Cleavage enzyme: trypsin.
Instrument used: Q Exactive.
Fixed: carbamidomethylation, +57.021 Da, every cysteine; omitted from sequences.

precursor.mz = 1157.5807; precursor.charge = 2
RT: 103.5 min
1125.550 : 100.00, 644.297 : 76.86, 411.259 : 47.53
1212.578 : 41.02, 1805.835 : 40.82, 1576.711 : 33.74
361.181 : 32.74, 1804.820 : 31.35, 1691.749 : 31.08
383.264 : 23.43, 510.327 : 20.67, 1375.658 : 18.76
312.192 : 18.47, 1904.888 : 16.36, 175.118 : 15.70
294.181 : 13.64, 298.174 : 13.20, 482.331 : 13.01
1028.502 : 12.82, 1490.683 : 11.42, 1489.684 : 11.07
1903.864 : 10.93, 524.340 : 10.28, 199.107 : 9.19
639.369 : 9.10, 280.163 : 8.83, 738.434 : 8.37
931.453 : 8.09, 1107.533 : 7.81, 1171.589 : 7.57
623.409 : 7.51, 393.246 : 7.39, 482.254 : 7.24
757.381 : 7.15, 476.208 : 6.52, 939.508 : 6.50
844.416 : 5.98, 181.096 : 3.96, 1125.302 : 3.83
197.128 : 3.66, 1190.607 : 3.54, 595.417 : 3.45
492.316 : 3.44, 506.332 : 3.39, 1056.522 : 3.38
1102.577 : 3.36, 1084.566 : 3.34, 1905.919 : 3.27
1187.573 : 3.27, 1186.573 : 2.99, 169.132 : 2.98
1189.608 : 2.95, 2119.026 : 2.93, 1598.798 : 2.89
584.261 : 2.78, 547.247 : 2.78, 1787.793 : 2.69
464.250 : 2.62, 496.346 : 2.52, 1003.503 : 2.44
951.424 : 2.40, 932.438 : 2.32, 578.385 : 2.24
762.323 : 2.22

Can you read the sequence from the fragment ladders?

The precursor ion (m/z 1157.5807, charge 2+) has a neutral mass of 2313.147 Da.

y series read C-terminus first; origin at water plus a proton (19.018):
y1 175.118: +156.100 = R
y(n) 361.181: +186.063 = a gap that may be W, or A + D, or E + G (this step gives no order)
y(n) 476.208: +115.027 = D
y(n) 547.247: +71.039 = A
y(n) 644.297: +97.050 = P
y(n) 757.381: +113.084 = L/I
y(n) 844.416: +87.035 = S
y(n) 931.453: +87.037 = S
y(n) 1028.502: +97.049 = P
y(n) 1125.550: +97.048 = P
y(n) 1212.578: +87.028 = S
y(n) 1375.658: +163.080 = Y
y(n) 1489.684: +114.026 = N
y(n) 1576.711: +87.027 = S
y(n) 1691.749: +115.038 = D
y(n) 1804.820: +113.071 = L/I
Gap from the last y ion to MH+: 509.33 = a stretch that the mass alone does not identify

From the N-terminus, the b series, with one proton (1.007) as its origin:
b2 197.128: +196.121 = a gap that may be P + V (this step gives no order)
b3 298.174: +101.046 = T
b4 411.259: +113.085 = L/I
b5 510.327: +99.068 = V
b6 623.409: +113.082 = L/I
b7 738.434: +115.025 = D
b9 939.508: +201.074 = a gap that may be N + S (this step gives no order)
b10 1102.577: +163.069 = Y
b11 1189.608: +87.031 = S

That gives [196.121 Da]TLVLDSNYSPPSSLPAD[186.063 Da]R; these steps do not settle the rest. L is written for L/I.

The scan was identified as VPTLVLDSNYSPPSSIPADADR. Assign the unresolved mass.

- VP: calculated 196.121, observed 196.121
- AD: calculated 186.064, observed 186.063
Its calculated mass is 2313.149 Da, and the precursor gives 2313.147.

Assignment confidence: confident
Peaks accounted for: 1125.550 y11 | 644.297 y6 | 411.259 b4 | 1212.578 y12 | 1805.835 y17 13C | 1576.711 y15 | 361.181 y3 | 1804.820 y17 | 1691.749 y16 | 383.264 a4 | 510.327 b5 | 1375.658 y13 | 312.192 int. PTL | 175.118 y1 | 294.181 int. PTL-H2O | 298.174 b3 | 482.331 a5 | 1028.502 y10 | 1490.683 y14 13C | 1489.684 y14 | 524.340 int. PTLVL | 199.107 int. PT | 639.369 int. PTLVLD | 280.163 b3-H2O | 738.434 b7 | 931.453 y9 | 1107.533 y11-H2O | 1171.589 b11-H2O | 623.409 b6 | 393.246 b4-H2O | 757.381 y7 | 476.208 y4 | 939.508 b9 | 844.416 y8 | 181.096 int. PT-H2O | 197.128 b2 | 1190.607 b11 13C | 595.417 a6 | 492.316 b5-H2O | 1102.577 b10 | 1084.566 b10-H2O | 169.132 a2 | 1189.608 b11 | 547.247 y5 | 1787.793 y17-NH3